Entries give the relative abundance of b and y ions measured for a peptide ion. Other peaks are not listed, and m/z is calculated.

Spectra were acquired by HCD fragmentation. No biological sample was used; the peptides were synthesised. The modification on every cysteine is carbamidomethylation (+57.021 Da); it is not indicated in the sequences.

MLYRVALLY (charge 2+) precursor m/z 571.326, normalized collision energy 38
- 1010.603   80 y8
- 960.570   200 b8
- 897.519   250 y7
- 847.486   1000 b7
- 734.402   580 b6
- 663.365   80 b5
- 564.296   150 b4
- 367.705   30 b6(2+)
- 332.186   20 b5(2+)
- 295.165   140 y2
- 282.652   20 b4(2+)
- 245.132   50 b2
- 182.081   440 y1

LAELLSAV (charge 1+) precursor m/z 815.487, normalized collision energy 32
- 698.408   30 b7
- 627.371   30 b6
- 540.339   70 b5
- 502.324   10 y5
- 427.255   530 b4
- 389.239   30 y4
- 314.171   1000 b3
- 276.155   40 y3
- 189.123   40 y2
- 185.128   250 b2

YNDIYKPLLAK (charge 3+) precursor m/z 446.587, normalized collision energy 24
- 945.613   20 y8
- 832.529   170 y7
- 669.466   100 y6
- 669.288   20 b5
- 587.845   1000 y10(2+)
- 541.371   470 y5
- 530.824   630 y9(2+)
- 506.225   70 b4
- 473.310   140 y8(2+)
- 444.318   40 y4
- 416.768   220 y7(2+)
- 393.140   150 b3
- 335.237   40 y6(2+)
- 331.234   70 y3
- 278.114   140 b2
- 271.189   190 y5(2+)
- 218.150   90 y2
- 147.113   100 y1

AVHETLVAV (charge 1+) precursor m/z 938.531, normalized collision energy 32
- 821.452   210 b8
- 768.425   60 y7
- 750.414   600 b7
- 651.346   1000 b6
- 538.262   960 b5
- 437.214   730 b4
- 308.172   780 b3

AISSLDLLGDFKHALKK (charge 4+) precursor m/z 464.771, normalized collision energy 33
- 1156.684   100 y10
- 1043.600   290 y9
- 986.578   50 y8
- 871.551   80 y7
- 836.475   30 y15(2+)
- 792.959   100 y14(2+)
- 749.443   320 y13(2+)
- 724.483   90 y6
- 700.388   40 b7
- 692.901   780 y12(2+)
- 635.388   410 y11(2+)
- 596.388   350 y5
- 587.304   150 b6
- 578.846   730 y10(2+)
- 522.303   1000 y9(2+)
- 493.793   80 y8(2+)
- 459.329   140 y4
- 436.279   300 y7(2+)
- 388.292   100 y3
- 275.208   270 y2
- 272.160   40 b3
- 185.128   370 b2
- 147.113   340 y1

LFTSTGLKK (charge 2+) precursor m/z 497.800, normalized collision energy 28
- 881.509   220 y8
- 734.441   1000 y7
- 720.393   30 b7
- 633.393   370 y6
- 607.309   40 b6
- 546.361   100 y5
- 445.313   30 y4
- 441.258   130 y8(2+)
- 367.724   40 y7(2+)
- 362.207   40 b3
- 275.208   50 y2
- 261.160   210 b2
- 147.113   230 y1

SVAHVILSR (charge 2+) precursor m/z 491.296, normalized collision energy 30
- 795.484   580 y7
- 724.446   420 y6
- 720.440   30 b7
- 607.356   40 b6
- 587.388   1000 y5
- 494.272   170 b5
- 488.319   780 y4
- 447.780   110 y8(2+)
- 398.245   790 y7(2+)
- 395.204   290 b4
- 375.235   150 y3
- 362.727   930 y6(2+)
- 262.151   60 y2
- 258.145   50 b3
- 187.108   340 b2
- 175.119   90 y1

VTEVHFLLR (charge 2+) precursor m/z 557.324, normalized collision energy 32
- 1014.573   170 y8
- 939.530   10 b8
- 913.525   460 y7
- 826.446   30 b7
- 784.483   370 y6
- 713.362   40 b6
- 685.414   1000 y5
- 566.293   90 b5
- 548.355   650 y4
- 507.790   800 y8(2+)
- 457.266   200 y7(2+)
- 429.234   50 b4
- 401.287   180 y3
- 392.745   340 y6(2+)
- 343.211   550 y5(2+)
- 330.166   230 b3
- 288.203   100 y2
- 201.123   280 b2
- 175.119   230 y1

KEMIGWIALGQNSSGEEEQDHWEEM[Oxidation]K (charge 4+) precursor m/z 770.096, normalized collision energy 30
- 1110.461   93 y19(2+)
- 1099.597   70 b10
- 1074.942   140 y18(2+)
- 1042.575   209 b9
- 1018.400   349 y17(2+)
- 990.399   163 y7
- 929.491   1000 b8
- 925.860   512 y15(2+)
- 868.839   442 y14(2+)
- 858.454   604 b7
- 825.323   488 y13(2+)
- 781.807   395 y12(2+)
- 758.385   70 b14(2+)
- 745.370   1000 b6
- 614.331   47 b11(2+)
- 559.291   302 b5
- 552.233   70 y4
- 502.269   233 b4
- 465.249   70 b8(2+)
- 429.731   70 b7(2+)
- 389.185   163 b3
- 373.189   186 b6(2+)
- 294.148   140 y2
- 258.145   47 b2
- 147.113   302 y1

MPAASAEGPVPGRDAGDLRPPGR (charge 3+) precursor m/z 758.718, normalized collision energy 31
- 1579.717   161 b17
- 1336.631   97 b14
- 1072.054   65 y22(2+)
- 1023.527   161 y21(2+)
- 988.009   129 y20(2+)
- 952.490   226 y19(2+)
- 924.955   32 b19(2+)
- 908.974   65 y18(2+)
- 873.456   97 y17(2+)
- 808.934   226 y16(2+)
- 780.424   65 y15(2+)
- 731.897   32 y14(2+)
- 695.431   32 y6
- 682.363   65 y13(2+)
- 658.286   32 b7
- 469.762   290 y9(2+)
- 426.246   129 y4
- 371.175   65 b4
- 348.219   1000 y6(2+)
- 300.138   129 b3
- 175.119   65 y1

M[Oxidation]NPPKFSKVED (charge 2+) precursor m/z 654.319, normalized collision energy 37
- 1046.552   844 y9
- 949.499   406 y8
- 946.482   62 b8
- 852.446   156 y7
- 731.354   47 b6
- 724.351   172 y6
- 587.800   47 b10(2+)
- 580.801   31 y10(2+)
- 577.283   141 y5
- 523.779   984 y9(2+)
- 523.279   62 b9(2+)
- 490.251   109 y4
- 475.253   266 y8(2+)
- 473.744   31 b8(2+)
- 426.727   47 y7(2+)
- 362.156   47 y3
- 359.138   141 b3
- 263.087   234 y2
- 262.086   1000 b2
- 134.045   172 y1

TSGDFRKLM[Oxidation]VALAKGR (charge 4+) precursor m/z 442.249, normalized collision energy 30
- 714.462   30 y7
- 615.394   110 y6
- 611.816   10 b11(2+)
- 555.647   1000 y15(3+)
- 544.357   200 y5
- 526.636   740 y14(3+)
- 507.629   60 y13(3+)
- 469.287   350 y12(3+)
- 431.272   200 y4
- 361.135   20 b4
- 360.235   90 y3
- 308.200   20 y6(2+)
- 272.682   30 y5(2+)
- 232.140   50 y2
- 216.140   20 y4(2+)
- 189.087   120 b2
- 175.119   20 y1

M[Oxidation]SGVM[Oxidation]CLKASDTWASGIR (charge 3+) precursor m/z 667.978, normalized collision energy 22
- 1063.517   111 y10
- 992.480   111 y9
- 927.945   444 y17(2+)
- 905.448   111 y8
- 884.429   1000 y16(2+)
- 855.919   222 y15(2+)
- 811.315   111 b7
- 806.385   556 y14(2+)
- 790.421   222 y7
- 750.320   111 b13(2+)
- 732.867   222 y13(2+)
- 689.373   333 y6
- 657.280   222 b12(2+)
- 606.757   222 b11(2+)
- 596.309   222 y11(2+)
- 505.727   111 b9(2+)
- 503.294   556 y5
- 432.257   333 y4
- 235.075   333 b2

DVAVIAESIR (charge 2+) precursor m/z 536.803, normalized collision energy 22
- 858.504   340 y8
- 787.467   220 y7
- 698.372   10 b7
- 688.399   810 y6
- 575.315   510 y5
- 569.329   50 b6
- 504.278   170 y4
- 498.292   150 b5
- 429.756   120 y8(2+)
- 394.237   50 y7(2+)
- 385.208   710 b4
- 375.235   90 y3
- 344.703   70 y6(2+)
- 288.203   40 y2
- 286.140   1000 b3
- 215.103   590 b2
- 175.119   30 y1